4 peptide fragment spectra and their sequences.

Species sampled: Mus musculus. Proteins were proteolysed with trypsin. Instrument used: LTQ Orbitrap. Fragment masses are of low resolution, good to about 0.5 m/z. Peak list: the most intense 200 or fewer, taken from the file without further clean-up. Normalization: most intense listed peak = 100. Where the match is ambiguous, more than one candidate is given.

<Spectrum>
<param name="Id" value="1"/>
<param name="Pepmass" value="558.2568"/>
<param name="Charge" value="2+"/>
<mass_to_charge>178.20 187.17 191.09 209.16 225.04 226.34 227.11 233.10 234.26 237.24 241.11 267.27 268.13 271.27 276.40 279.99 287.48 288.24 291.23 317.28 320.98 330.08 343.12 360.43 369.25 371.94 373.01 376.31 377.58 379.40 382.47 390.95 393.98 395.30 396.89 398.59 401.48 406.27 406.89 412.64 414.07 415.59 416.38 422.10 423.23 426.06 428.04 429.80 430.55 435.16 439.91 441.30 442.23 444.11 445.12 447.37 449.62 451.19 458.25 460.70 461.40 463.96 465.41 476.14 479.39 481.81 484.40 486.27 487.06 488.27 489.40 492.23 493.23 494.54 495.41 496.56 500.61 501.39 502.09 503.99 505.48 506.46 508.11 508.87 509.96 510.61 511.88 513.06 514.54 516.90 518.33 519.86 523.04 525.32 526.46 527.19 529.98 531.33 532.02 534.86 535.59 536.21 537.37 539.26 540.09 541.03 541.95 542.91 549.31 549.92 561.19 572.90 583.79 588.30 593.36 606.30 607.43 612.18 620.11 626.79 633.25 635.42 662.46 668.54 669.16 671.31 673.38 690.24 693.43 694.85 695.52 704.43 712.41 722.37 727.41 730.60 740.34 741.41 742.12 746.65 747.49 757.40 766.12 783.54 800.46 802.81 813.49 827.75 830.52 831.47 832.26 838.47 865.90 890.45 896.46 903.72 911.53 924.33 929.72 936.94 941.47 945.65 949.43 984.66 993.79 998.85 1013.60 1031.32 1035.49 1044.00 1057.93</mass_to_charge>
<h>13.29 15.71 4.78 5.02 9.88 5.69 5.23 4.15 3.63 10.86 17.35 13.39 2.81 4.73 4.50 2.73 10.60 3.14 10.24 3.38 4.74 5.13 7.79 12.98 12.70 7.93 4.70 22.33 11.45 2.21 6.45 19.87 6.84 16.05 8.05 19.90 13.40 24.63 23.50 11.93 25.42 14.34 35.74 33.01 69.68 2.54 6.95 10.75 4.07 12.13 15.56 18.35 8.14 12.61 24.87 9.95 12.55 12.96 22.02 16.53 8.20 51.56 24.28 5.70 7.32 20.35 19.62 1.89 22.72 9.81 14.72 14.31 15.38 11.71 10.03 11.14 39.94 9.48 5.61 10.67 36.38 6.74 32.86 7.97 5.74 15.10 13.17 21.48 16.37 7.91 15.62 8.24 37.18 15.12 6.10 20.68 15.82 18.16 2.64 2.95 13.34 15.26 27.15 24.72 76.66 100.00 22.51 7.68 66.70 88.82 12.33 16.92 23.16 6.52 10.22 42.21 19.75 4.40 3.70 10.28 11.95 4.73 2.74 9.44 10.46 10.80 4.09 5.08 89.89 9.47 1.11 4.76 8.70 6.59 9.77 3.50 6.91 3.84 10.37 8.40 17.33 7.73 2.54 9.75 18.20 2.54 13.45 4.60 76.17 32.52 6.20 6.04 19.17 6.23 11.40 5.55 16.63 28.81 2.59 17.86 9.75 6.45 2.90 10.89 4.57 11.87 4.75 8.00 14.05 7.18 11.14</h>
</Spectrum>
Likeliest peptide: DAVHSTEGSGR
Confidence: 0.99
Molecular formula: C43H70N16O19 | Bonds covered: 7 of 10 | Order not fixed by the main ion series: D1-A2, G8-G10
Assignments: 187.17 (b2+); 376.31 (y4+); 395.30 (a4+); 423.23 (b4+); 505.48 (y5+); 506.46 (y5+ M+1); 549.31 (precursor-H2O++); 588.30 (y6-H2O+); 593.36 (b6-H2O+); 606.30 (y6+); 607.43 (y6+ M+1); 693.43 (y7+); 722.37 (b7-H2O+); 740.34 (b7+); 741.41 (b7+ M+1); 830.52 (y8+); 831.47 (y8+ M+1); 941.47 (b10+)

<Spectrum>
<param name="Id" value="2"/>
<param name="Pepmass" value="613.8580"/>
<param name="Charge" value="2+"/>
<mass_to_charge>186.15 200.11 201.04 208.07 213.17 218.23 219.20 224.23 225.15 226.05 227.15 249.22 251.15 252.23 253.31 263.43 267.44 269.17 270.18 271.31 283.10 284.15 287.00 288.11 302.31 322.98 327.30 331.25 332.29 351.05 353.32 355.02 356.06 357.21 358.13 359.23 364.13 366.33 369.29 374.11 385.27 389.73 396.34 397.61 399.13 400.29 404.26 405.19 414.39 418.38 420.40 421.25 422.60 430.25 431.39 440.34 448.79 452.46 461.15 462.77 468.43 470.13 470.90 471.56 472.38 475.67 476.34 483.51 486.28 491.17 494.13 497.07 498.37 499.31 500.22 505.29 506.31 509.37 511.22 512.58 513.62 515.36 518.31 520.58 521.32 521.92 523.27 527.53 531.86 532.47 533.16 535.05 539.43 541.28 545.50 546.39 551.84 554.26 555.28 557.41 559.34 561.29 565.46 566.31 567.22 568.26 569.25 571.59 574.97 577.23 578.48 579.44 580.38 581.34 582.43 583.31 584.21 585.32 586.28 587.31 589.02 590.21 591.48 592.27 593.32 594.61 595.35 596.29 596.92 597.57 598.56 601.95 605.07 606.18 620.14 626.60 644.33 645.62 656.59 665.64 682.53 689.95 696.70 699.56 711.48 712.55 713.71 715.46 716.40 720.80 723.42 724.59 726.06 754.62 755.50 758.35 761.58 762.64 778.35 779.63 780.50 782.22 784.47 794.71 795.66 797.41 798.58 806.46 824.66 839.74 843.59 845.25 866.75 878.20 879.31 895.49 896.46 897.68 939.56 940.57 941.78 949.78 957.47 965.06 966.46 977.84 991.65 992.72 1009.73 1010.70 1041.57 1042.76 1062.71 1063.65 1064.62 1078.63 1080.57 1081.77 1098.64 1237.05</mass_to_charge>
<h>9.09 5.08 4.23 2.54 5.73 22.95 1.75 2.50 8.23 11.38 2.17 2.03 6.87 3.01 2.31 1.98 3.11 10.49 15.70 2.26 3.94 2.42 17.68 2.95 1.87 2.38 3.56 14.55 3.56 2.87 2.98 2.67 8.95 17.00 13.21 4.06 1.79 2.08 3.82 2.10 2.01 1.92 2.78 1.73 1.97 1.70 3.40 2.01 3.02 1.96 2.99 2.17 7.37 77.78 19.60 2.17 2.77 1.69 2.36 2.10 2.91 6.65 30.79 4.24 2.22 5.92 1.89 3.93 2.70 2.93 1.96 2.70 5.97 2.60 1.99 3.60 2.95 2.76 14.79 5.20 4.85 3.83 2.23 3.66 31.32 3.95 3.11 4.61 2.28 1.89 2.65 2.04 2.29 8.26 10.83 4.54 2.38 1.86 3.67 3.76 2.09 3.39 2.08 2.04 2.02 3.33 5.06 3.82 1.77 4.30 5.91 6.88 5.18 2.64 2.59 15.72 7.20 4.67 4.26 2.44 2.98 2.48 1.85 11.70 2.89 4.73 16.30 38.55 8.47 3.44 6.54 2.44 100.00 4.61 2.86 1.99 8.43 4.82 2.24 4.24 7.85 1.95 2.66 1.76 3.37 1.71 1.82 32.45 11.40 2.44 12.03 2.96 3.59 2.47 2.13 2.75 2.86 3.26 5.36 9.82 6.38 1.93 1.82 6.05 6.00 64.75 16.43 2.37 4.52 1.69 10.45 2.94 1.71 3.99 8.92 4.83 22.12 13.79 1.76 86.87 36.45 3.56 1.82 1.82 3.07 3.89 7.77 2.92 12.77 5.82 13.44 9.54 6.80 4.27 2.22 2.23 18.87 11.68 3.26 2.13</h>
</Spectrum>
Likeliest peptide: GQTPKAVDVLAK
Confidence: 0.99
Molecular formula: C54H95N15O17 | Bonds covered: 10 of 11 | Order not fixed by the main ion series: G1-Q2
Assignments: 186.15 (b2+); 200.11 (y2-H2O+); 218.23 (y2+); 269.17 (b3-H2O+); 270.18 (b3-NH3+); 287.00 (b3+); 331.25 (y3+); 430.25 (y4+); 431.39 (y4+ M+1); 470.90 (y9++); 521.32 (y10++); 545.50 (y5+); 546.39 (y5+ M+1); 583.31 (b6+); 584.21 (b6+ M+1); 605.07 (precursor-H2O++); 644.33 (y6+); 715.46 (y7+); 716.40 (y7+ M+1); 797.41 (b8+); 798.58 (b8+ M+1); 843.59 (y8+); 896.46 (b9+); 940.57 (y9+); 1041.57 (y10+); 1042.76 (y10+ M+1); 1080.57 (b11+); 1081.77 (b11+ M+1)

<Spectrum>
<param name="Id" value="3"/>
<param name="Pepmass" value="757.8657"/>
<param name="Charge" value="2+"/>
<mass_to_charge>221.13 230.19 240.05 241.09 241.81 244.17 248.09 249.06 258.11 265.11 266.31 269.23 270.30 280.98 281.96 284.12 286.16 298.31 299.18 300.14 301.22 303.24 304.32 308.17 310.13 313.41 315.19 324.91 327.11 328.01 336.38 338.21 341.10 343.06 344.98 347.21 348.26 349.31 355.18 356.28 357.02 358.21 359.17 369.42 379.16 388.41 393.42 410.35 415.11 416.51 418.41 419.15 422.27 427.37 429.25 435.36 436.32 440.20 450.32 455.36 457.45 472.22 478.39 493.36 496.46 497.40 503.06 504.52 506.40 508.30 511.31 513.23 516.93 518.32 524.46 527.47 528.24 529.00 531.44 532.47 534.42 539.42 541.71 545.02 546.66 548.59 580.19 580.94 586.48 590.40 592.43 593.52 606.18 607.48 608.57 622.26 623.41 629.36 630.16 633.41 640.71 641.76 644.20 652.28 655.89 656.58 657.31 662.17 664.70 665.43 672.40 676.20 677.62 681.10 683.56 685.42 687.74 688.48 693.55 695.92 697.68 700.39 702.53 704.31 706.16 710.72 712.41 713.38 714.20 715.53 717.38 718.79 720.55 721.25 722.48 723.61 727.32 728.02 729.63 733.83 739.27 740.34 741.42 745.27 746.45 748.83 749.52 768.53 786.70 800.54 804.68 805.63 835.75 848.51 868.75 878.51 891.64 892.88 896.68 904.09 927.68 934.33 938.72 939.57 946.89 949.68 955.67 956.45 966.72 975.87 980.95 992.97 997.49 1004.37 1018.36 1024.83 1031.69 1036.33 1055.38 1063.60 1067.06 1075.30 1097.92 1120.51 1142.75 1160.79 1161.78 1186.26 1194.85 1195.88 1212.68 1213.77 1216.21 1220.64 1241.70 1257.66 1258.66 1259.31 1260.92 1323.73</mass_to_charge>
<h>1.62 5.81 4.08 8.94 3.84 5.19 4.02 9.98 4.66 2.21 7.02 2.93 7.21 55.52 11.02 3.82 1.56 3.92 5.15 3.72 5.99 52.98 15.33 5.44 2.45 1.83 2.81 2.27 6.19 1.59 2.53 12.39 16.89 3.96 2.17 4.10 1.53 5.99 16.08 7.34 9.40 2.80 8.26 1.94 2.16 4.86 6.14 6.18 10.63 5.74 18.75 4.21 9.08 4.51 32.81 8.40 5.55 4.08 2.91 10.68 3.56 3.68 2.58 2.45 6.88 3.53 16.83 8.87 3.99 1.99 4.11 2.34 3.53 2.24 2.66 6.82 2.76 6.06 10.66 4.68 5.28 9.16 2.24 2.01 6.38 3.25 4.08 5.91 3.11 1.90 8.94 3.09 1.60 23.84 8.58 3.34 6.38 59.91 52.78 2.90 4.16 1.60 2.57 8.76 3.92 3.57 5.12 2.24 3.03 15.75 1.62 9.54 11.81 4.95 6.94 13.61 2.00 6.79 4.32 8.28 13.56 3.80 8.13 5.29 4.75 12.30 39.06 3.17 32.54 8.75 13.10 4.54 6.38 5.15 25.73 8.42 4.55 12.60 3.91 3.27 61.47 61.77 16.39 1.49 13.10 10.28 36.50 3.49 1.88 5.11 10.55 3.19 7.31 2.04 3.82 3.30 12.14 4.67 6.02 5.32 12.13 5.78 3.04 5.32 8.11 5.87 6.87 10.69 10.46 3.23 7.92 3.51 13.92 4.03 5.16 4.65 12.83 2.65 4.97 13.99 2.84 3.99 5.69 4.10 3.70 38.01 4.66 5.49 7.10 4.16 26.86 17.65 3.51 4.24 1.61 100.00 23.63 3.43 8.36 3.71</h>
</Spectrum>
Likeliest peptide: C(+57.02)PPPATSSSVLDQR
Confidence: 0.99
Molecular formula: C62H103N19O23S | Bonds covered: 9 of 13 | Order not fixed by the main ion series: C1-P2, A5-T6, S9-V10, Q13-R14
Assignments: 230.19 (a2+); 240.05 (b2-H2O+); 258.11 (b2+); 303.24 (y2+); 355.18 (b3+); 418.41 (y3+); 531.44 (y4+); 629.36 (y12++); 717.38 (y6+); 748.83 (precursor-H2O++); 804.68 (y7+); 805.63 (y7+ M+1); 891.64 (y8+); 1063.60 (y10+); 1160.79 (y11+); 1161.78 (y11+ M+1); 1212.68 (b12+); 1213.77 (b12+ M+1); 1257.66 (y12+); 1258.66 (y12+ M+1)

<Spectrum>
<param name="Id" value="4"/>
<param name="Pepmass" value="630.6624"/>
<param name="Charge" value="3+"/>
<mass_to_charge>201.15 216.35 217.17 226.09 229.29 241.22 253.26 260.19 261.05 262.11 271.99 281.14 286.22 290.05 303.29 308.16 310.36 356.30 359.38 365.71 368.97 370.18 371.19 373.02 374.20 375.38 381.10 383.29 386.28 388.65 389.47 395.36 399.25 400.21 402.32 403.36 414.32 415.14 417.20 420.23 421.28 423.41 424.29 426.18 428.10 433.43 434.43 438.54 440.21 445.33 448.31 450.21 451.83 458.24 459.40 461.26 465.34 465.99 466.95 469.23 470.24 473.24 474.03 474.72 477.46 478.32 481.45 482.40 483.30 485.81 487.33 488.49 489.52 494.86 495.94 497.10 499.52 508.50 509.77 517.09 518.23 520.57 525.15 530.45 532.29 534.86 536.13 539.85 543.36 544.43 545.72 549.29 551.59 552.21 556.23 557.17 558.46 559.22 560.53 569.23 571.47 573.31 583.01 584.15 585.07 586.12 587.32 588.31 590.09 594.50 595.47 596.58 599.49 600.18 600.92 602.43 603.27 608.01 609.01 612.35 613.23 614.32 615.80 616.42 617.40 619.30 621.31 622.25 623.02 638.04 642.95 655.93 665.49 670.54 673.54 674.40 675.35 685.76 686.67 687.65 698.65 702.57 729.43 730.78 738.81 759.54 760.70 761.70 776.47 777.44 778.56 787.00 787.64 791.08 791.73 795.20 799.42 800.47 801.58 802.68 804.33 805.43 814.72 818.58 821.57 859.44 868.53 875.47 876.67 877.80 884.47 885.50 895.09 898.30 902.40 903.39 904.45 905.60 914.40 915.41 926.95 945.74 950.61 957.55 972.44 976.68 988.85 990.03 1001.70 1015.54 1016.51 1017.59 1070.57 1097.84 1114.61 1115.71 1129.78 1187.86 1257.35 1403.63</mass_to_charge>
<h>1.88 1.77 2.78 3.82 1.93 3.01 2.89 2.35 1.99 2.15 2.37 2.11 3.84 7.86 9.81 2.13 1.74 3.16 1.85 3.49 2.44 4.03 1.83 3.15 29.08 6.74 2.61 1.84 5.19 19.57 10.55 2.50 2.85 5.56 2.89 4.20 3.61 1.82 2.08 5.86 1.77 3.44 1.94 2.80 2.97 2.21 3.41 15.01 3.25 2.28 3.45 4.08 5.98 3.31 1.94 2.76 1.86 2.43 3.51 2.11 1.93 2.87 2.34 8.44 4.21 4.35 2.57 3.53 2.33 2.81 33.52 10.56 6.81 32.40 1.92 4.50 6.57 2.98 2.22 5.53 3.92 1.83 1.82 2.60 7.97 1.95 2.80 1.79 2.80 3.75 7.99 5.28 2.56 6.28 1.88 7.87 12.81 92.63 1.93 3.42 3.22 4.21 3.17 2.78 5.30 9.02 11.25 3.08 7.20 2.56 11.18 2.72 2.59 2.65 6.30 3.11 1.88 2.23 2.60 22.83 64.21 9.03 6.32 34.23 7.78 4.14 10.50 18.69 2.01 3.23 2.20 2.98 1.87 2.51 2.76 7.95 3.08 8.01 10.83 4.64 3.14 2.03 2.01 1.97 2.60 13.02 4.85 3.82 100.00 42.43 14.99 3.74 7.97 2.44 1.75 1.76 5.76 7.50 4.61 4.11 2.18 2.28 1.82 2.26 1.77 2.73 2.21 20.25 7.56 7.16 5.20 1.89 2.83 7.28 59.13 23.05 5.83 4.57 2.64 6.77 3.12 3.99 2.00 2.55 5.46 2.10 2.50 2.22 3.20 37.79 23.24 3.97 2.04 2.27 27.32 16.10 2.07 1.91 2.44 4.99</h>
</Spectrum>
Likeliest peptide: TDTRAEIDLVC(+57.02)ELAKR
Confidence: 0.99
Molecular formula: C78H136N24O28S | Bonds covered: 9 of 15 | Order not fixed by the main ion series: T1-D2, T3-E6, I7-D8, K15-R16
Assignments: 217.17 (b2+); 303.29 (y2+); 374.20 (y3+); 375.38 (y3+ M+1); 388.65 (y6++); 438.54 (y7++); 487.33 (y4+); 488.49 (y4+ M+1); 494.86 (y8++); 616.42 (y5+); 617.40 (y5+ M+1); 674.40 (b6+); 675.35 (b6+ M+1); 776.47 (y6+); 777.44 (y6+ M+1); 875.47 (y7+); 876.67 (y7+ M+1); 902.40 (b8+); 903.39 (b8+ M+1); 1015.54 (b9+); 1016.51 (b9+ M+1); 1114.61 (b10+); 1115.71 (b10+ M+1); 1403.63 (b12+)